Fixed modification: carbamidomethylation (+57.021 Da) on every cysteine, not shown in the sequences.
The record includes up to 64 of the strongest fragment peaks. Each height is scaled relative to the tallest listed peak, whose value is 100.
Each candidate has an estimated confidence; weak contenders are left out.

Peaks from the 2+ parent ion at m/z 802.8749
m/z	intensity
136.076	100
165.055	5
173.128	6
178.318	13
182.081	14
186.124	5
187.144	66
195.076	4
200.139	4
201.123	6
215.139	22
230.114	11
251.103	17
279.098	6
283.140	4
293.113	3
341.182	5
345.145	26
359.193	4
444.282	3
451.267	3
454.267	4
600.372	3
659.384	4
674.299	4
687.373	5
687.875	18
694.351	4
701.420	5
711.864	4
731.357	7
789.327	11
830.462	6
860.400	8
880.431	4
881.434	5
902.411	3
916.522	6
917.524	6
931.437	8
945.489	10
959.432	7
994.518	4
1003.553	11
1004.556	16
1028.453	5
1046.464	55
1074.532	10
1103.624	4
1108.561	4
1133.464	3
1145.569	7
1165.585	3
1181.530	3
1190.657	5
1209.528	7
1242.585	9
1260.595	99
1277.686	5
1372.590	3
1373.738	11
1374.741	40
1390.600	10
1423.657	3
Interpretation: TISGLKTEDEADYY (0.99)
Mods: none
Elemental formula: C70H105N15O28
Monoisotopic mass: 1603.7253 Da
Mass error: +6.2 ppm
Share of listed intensity explained: 57%
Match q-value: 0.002
Protein match: Immunoglobulin lambda variable 6-57 (IGLV6-57, P01721)
Protein positions: 96-109
Species: Homo sapiens
Measured neutral mass: 1603.735 Da
Order taken from the database: T1-I2, S3-G4
Assigned peaks:
* 136.076 = imm(Y)
* 173.128 = int IS-28
* 182.081 = y1
* 187.144 = a2
* 201.123 = int IS
* 215.139 = b2
* 251.103 = int DY-28
* 279.098 = int DY
* 341.182 = b4-18
* 345.145 = y2
* 359.193 = b4
* 454.267 = b5-18
* 600.372 = b6
* 701.420 = b7
* 830.462 = b8
* 945.489 = b9
* 1074.532 = b10
* 1133.464 = y9
* 1145.569 = b11
* 1242.585 = b12-18
* 1260.595 = b12
* 1372.590 = y12-18
* 1390.600 = y12
* 1423.657 = b13

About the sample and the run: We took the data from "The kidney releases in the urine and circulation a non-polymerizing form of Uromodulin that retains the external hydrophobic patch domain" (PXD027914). Origin (species): Homo sapiens. Sample details: method: Orbitrap Fusion Lumos, chymotrypsin digest, EThcD. Proteins were cut into peptides with chymotrypsin. Ion dissociation was performed by HCD.